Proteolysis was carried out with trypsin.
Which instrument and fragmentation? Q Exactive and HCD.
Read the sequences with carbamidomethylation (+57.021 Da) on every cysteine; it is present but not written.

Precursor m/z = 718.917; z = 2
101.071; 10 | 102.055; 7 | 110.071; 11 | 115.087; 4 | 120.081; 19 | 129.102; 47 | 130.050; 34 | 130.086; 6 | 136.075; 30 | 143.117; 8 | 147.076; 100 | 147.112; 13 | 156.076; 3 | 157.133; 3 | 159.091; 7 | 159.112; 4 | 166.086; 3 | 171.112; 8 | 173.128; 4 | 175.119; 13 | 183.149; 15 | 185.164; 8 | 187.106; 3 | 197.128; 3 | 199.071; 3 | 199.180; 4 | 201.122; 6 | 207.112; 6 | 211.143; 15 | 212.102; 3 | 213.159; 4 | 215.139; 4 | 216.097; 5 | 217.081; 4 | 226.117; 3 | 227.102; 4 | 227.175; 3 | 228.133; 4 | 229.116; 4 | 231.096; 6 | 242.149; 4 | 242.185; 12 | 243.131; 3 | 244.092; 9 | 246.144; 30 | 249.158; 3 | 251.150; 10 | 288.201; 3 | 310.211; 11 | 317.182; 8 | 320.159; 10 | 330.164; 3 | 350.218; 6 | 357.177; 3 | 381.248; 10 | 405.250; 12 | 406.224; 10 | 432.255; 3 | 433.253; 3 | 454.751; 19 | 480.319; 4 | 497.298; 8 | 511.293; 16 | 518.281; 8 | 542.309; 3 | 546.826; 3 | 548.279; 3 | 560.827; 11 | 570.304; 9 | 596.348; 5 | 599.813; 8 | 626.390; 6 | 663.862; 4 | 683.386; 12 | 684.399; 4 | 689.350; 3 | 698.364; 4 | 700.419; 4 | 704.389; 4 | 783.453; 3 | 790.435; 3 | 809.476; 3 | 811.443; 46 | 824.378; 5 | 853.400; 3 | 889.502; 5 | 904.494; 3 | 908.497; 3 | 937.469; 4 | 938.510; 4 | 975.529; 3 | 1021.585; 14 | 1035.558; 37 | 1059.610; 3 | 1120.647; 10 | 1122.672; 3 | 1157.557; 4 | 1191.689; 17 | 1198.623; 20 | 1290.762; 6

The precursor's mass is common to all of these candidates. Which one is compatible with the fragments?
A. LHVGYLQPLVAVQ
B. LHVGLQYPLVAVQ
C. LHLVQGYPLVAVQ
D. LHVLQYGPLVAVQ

A

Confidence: confident, 99%
What each peak is:
y1 147.076
y2 246.144
y3 317.182
y6 626.390
b2 251.150
b3 350.218
b5 570.304
b6 683.386
b7 811.443
b7^2 406.224
b8 908.497
b8^2 454.751
b9 1021.585
b9^2 511.293
b10 1120.647
b10^2 560.827
b11 1191.689
b11^2 596.348
b12 1290.762
y1-NH3 130.050
y2-H2O 228.133
y2-NH3 229.116
a5 542.309
a7 783.453
internal-VA-CO 143.117
internal-VA 171.112
internal-PL-CO 183.149
internal-LV-CO 185.164
internal-PL 211.143
internal-LV 213.159
internal-QP 226.117
internal-LQ 242.149
internal-PLV 310.211
internal-VGY 320.159
internal-PLVA 381.248
internal-PLVAV 480.319
imm(Q) 101.071
imm(H) 110.071
imm(Y) 136.075